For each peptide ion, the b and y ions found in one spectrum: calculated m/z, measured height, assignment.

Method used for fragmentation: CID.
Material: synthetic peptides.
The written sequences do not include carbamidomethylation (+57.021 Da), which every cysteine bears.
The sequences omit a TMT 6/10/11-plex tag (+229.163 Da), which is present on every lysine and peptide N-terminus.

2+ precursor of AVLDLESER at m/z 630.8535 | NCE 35
301.207 | 62 (b1)
304.162 | 4 (y2)
317.164 | 2 (y5++)
374.677 | 17 (y6++)
391.194 | 82 (y3)
400.276 | 73 (b2)
431.219 | 2 (y7++)
480.753 | 2 (y8++)
513.360 | 53 (b3)
520.236 | 9 (y4)
628.387 | 2 (b4)
633.320 | 5 (y5)
741.471 | 31 (b5)
748.347 | 19 (y6)
861.431 | 34 (y7)
870.513 | 100 (b6)
957.545 | 21 (b7)
960.500 | 39 (y8)
1086.588 | 50 (b8)

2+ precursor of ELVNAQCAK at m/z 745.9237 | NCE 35
359.213 | 49 (b1)
376.276 | 23 (y1)
447.313 | 17 (y2)
472.297 | 66 (b2)
571.365 | 59 (b3)
607.344 | 40 (y3)
685.408 | 50 (b4)
735.402 | 20 (y4)
756.445 | 20 (b5)
806.439 | 40 (y5)
884.504 | 27 (b6)
920.482 | 100 (y6)
1019.551 | 51 (y7)
1044.535 | 15 (b7)
1115.572 | 16 (b8)
1132.635 | 40 (y8)

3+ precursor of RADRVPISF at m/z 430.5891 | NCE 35
166.086 | 45 (y1)
193.639 | 9 (b1++)
253.118 | 45 (y2)
286.671 | 100 (b3++)
364.722 | 36 (b4++)
366.202 | 36 (y3)
386.271 | 9 (b1)
414.256 | 18 (b5++)
463.255 | 23 (y4)
519.325 | 82 (b7++)
562.324 | 14 (y5)
562.841 | 50 (b8++)
572.335 | 18 (b3)
718.425 | 27 (y6)

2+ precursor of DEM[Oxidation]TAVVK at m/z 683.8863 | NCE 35
345.197 | 52 (b1)
376.276 | 100 (y1)
447.270 | 4 (y6++)
474.240 | 71 (b2)
475.344 | 90 (y2)
574.413 | 47 (y3)
621.275 | 14 (b3)
645.450 | 53 (y4)
722.323 | 13 (b4)
746.497 | 38 (y5)
793.360 | 22 (b5)
892.428 | 51 (b6)
893.533 | 42 (y6)
991.497 | 49 (b7)
1022.575 | 21 (y7)

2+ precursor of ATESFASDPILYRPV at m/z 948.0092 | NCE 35
301.207 | 2 (b1)
402.255 | 2 (b2)
531.298 | 7 (b3)
534.303 | 1 (y4)
618.330 | 5 (b4)
647.388 | 2 (y5)
747.385 | 3 (y13++)
765.398 | 7 (b5)
836.435 | 8 (b6)
840.943 | 9 (b13++)
857.524 | 100 (y7)
889.470 | 2 (b14++)
923.467 | 3 (b7)
972.551 | 1 (y8)
1038.494 | 90 (b8)
1059.583 | 3 (y9)
1130.620 | 4 (y10)
1248.631 | 3 (b10)
1277.689 | 2 (y11)
1361.715 | 2 (b11)
1364.721 | 5 (y12)
1493.763 | 1 (y13)
1524.778 | 1 (b12)
1594.811 | 2 (y14)

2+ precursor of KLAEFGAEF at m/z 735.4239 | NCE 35
450.800 | 23 (b4++)
524.334 | 16 (b5++)
552.845 | 40 (b6++)
570.256 | 2 (y5)
588.363 | 57 (b7++)
652.884 | 100 (b8++)
700.512 | 3 (b2)
771.549 | 5 (b3)
900.592 | 10 (b4)
1047.660 | 4 (b5)
1104.682 | 3 (b6)
1175.719 | 6 (b7)

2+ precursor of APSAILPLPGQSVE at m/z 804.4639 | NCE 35
301.207 | 2 (b1)
556.329 | 2 (b4)
616.294 | 86 (y6)
669.413 | 35 (b5)
782.497 | 64 (b6)
826.430 | 47 (y8)
939.515 | 32 (y9)
992.634 | 100 (b8)
1052.599 | 1 (y10)
1274.767 | 2 (b11)
1307.721 | 2 (y13)

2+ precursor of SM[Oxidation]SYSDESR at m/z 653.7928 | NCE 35
262.151 | 100 (y2)
391.194 | 100 (y3)
916.392 | 80 (b6)
1045.435 | 60 (b7)

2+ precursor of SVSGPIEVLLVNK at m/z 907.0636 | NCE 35
317.202 | 30 (b1)
376.276 | 32 (y1)
416.271 | 47 (b2)
457.815 | 1 (y6++)
490.319 | 100 (y2)
503.303 | 50 (b3)
560.324 | 52 (b4)
578.879 | 1 (y8++)
589.387 | 83 (y3)
657.377 | 9 (b5)
702.471 | 81 (y4)
748.966 | 1 (y12++)
770.461 | 47 (b6)
815.555 | 78 (y5)
899.504 | 57 (b7)
914.624 | 39 (y6)
998.572 | 79 (b8)
1043.666 | 42 (y7)
1111.656 | 78 (b9)
1156.750 | 7 (y8)
1224.740 | 83 (b10)
1253.803 | 55 (y9)
1310.824 | 54 (y10)
1323.808 | 68 (b11)
1397.857 | 72 (y11)
1437.851 | 23 (b12)
1496.925 | 20 (y12)